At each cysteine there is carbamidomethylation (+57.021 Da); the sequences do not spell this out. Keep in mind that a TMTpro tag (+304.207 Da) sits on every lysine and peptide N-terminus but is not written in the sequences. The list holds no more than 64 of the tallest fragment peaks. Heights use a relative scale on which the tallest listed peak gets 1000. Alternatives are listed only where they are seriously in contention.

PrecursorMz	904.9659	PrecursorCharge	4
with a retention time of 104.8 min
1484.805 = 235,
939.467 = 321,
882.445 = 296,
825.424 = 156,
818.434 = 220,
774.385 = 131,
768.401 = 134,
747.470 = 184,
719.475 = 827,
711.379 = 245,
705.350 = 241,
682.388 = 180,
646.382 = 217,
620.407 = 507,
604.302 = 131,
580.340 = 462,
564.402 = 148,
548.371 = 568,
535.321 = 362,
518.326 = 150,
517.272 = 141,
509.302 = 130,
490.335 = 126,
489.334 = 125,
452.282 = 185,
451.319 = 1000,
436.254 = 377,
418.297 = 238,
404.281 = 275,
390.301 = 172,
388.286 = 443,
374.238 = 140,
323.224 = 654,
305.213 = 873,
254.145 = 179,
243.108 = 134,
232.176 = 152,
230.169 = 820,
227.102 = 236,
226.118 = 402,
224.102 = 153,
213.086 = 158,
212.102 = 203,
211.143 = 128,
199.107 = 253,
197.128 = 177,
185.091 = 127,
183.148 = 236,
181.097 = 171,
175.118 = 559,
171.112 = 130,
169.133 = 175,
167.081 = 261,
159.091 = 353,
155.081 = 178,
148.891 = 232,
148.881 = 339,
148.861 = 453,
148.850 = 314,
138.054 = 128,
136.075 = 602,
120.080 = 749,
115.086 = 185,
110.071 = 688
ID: FGAMGGGGPSAAGGGTPQPTATPTLNQLLTSPSSAR (90%)
PTMs: only the fixed ones | Elemental formula: C148[13C]7H251N43[15N]2O52S | Precursor mass error: +1.9 ppm | Cleavages seen: 14 of 35 | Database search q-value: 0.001 | Protein: AT-rich interactive domain-containing protein 1A (Arid1a, A2BH40) | Precursor neutral mass: 3615.834 Da | Stretches of unproven order: P9-T22, P23-L28, P32-A35
Ion assignments: imm F at 120.08, y1 at 175.12, int. GGP at 212.10, int. AGGG at 243.11, whole tag at 305.21, b1 at 452.28, b2 at 509.30, y5 at 517.27, b3 at 580.34, y6 at 604.30, y7 at 705.35, b4 at 711.38, b5 at 768.40, y8 at 818.43, b6 at 825.42, b7 at 882.45, b8 at 939.47, y14 at 1484.81

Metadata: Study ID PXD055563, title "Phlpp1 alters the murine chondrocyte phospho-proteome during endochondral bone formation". Species sampled: Mus musculus. Sample details: material: chondrocytes; extract: total protein (unenriched); fraction: 01. The peptides come from proteins digested with trypsin. The experiment used Orbitrap Fusion Lumos as its mass spectrometer.